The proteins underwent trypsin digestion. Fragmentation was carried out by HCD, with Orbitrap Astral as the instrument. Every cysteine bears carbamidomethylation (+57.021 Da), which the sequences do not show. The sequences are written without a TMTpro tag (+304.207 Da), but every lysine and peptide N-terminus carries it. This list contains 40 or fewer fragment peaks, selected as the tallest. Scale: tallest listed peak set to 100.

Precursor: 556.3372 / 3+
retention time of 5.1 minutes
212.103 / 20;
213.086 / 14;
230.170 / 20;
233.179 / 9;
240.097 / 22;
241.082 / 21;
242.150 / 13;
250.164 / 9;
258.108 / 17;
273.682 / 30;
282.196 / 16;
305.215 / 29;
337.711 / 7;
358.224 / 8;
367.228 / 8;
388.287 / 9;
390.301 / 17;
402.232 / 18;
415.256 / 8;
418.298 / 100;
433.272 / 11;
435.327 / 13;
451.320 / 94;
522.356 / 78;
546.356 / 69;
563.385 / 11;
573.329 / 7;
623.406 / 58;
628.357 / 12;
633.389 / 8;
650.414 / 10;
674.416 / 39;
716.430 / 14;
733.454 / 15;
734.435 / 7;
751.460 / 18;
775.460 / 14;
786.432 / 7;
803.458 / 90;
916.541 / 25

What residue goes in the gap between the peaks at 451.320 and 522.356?
Subtraction gives 71.036, which matches the residue mass of alanine (A) (71.037).

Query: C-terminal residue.
Lysine, written K.

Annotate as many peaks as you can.
y1 +K: 451.320
y2 +A: 522.356
y3 +T: 623.406
y4 +Q: 751.460
b1 +I: 418.298
b2 +Q: 546.356
b3 +Q: 674.416
b4 +E: 803.458
b5 +L: 916.541
y4-H2O: 733.454
y4-NH3: 734.435
y4-H2O++: 367.228
b4-NH3: 786.432
a1: 390.301
a4: 775.460
internal QE-H2O: 240.097
internal LQ: 242.150
internal QE: 258.108
intact tag: 305.215

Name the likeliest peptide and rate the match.
IQQELQTAK (99%)

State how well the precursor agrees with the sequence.
Error in ppm: -0.8 (calculated m/z 556.3376).

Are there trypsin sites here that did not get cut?
None present.

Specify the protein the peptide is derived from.
Charged multivesicular body protein 4a (CHMP4A, Q9BY43), residues 44 to 52.